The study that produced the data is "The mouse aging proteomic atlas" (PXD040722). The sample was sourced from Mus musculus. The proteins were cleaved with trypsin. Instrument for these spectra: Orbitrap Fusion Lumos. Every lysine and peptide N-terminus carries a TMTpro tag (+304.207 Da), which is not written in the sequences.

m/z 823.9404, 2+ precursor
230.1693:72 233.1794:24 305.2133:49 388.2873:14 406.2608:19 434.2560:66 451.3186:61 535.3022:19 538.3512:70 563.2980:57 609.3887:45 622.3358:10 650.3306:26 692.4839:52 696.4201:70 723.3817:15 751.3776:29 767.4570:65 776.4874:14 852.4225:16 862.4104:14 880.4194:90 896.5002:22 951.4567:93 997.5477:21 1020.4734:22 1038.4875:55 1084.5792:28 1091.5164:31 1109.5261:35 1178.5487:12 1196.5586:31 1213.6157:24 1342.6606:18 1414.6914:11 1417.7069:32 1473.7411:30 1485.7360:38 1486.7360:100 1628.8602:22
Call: EESTEASASK
How sure: 0.99
Mods: only the fixed ones
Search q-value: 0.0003
Residues whose order the peaks leave open: none
Interpreted peaks:
- 451.32: y1
- 538.35: y2
- 609.39: y3
- 696.42: y4
- 767.46: y5
- 896.50: y6
- 997.55: y7
- 1084.58: y8
- 1213.62: y9
- 434.26: b1
- 563.30: b2
- 650.33: b3
- 751.38: b4
- 880.42: b5
- 951.46: b6
- 1038.49: b7
- 1109.53: b8
- 1196.56: b9
- 862.41: b5-H2O
- 1020.47: b7-H2O
- 1091.52: b8-H2O
- 1178.55: b9-H2O
- 406.26: a1
- 535.30: a2
- 622.34: a3
- 723.38: a4
- 852.42: a5
- 305.21: whole tag